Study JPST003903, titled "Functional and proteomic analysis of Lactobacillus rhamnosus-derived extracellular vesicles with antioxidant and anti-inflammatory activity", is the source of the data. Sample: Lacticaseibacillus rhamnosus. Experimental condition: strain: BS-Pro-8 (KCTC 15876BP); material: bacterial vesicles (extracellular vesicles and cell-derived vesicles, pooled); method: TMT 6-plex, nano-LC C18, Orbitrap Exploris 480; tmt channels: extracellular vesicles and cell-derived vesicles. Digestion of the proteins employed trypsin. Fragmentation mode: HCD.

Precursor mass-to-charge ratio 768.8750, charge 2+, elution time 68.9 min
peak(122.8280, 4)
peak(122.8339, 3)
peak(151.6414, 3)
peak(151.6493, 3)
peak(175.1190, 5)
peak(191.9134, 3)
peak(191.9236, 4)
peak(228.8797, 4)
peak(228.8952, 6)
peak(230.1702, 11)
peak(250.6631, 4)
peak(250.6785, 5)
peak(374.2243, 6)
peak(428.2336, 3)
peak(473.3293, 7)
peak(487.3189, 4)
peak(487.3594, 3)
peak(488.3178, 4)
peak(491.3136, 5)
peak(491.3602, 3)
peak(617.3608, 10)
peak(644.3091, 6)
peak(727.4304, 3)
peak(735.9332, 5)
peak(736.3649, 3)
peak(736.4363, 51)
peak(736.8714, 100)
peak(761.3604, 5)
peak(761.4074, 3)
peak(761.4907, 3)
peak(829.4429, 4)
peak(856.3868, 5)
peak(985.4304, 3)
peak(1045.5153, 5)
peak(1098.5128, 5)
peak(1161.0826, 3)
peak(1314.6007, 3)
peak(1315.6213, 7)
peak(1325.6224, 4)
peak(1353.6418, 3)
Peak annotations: 736.87 is precursor-64^2+, 230.17 is whole tag, 617.36 is y5, 644.31 is b4-64, 175.12 is y1, 1098.51 is b8-64, 856.39 is b6-64, 1045.52 is y9, 829.44 is y7, 488.32 is y4, 985.43 is b7-64, 428.23 is b2-64
Candidate sequences:
1) [TMT6plex]-M[Oxidation]DSEPDELISR | 90%
Modifications: a TMT 6/10/11-plex tag on the N-terminus and oxidation on M1
Formula: C60[13C]4H106N15[15N]O25S
Calculated mass: 1535.7340 Da
Precursor mass error: +0.9 ppm
Backbone bonds with an ion: 5 of 10
Neutral mass: 1535.735 Da
Order not shown by the fragments: M1-D2, S3-E4, P5-D6, L8-S10